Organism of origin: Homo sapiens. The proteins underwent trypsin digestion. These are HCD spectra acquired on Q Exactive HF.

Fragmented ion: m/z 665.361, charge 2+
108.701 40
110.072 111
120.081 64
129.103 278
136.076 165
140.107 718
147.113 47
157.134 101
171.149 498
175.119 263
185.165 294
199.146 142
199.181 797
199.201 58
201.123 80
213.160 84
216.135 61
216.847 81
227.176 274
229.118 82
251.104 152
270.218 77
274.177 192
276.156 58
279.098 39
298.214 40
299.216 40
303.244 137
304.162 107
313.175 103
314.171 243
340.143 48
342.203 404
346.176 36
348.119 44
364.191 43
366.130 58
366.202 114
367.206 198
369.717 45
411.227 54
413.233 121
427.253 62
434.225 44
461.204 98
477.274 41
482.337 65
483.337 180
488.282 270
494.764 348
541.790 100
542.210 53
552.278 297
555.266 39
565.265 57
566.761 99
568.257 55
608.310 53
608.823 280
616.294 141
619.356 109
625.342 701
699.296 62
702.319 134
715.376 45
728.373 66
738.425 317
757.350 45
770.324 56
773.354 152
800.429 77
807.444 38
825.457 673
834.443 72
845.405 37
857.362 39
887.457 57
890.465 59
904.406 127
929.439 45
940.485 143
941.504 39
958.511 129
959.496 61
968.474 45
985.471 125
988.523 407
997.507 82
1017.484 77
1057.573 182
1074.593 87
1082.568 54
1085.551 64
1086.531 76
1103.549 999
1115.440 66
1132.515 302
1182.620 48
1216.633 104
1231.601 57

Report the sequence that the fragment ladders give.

The precursor has m/z 665.361 and charge 2+, which gives a neutral mass of 1328.707 Da.

The y-ion series, read from the C-terminus, with a start of 19.018 (water plus a proton):
y1 175.119: +156.101 = R
y2 304.162: +129.043 = E
y ion 488.282: +184.120 = tentatively A + L/I, order unknown
y ion 625.342: +137.060 = H
y ion 738.425: +113.083 = L/I
y ion 825.457: +87.032 = S
y ion 988.523: +163.066 = Y
y ion 1103.549: +115.026 = D
y ion 1216.633: +113.084 = L/I
Gap from the last y ion to MH+: 113.08 = L/I

b-ion series, N-terminus onward, starting at 1.007 (a proton):
b2 227.176: +226.169 = tentatively L/I + L/I
b3 342.203: +115.027 = D

Result: LLDYSLH{184.120}ER, incomplete where a mass is shown. L is written for L/I.

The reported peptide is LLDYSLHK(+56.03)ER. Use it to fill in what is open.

K(+56.03) accounts for the 184.120 gap (calc. 184.121).
Calculated mass 1328.709 Da; observed 1328.707 Da.

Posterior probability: 90%
What each peak is: 110.072 is imm H; 136.076 is imm Y; 175.119 is y1; 199.181 is a2; 201.123 is internal SL; 227.176 is b2; 229.118 is internal LD; 251.104 is internal YS; 279.098 is internal DY; 304.162 is y2; 314.171 is internal K(+56.03)E; 342.203 is b3; 348.119 is internal DYS-H2O; 366.130 is internal DYS; 369.717 is y5^2; 413.233 is y6^2; 488.282 is y3; 494.764 is y7^2; 552.278 is y8^2; 608.310 is y4-NH3; 608.823 is y9^2; 625.342 is y4; 738.425 is y5; 807.444 is y6-H2O; 825.457 is y6; 988.523 is y7; 1086.531 is y8-NH3; 1103.549 is y8; 1216.633 is y9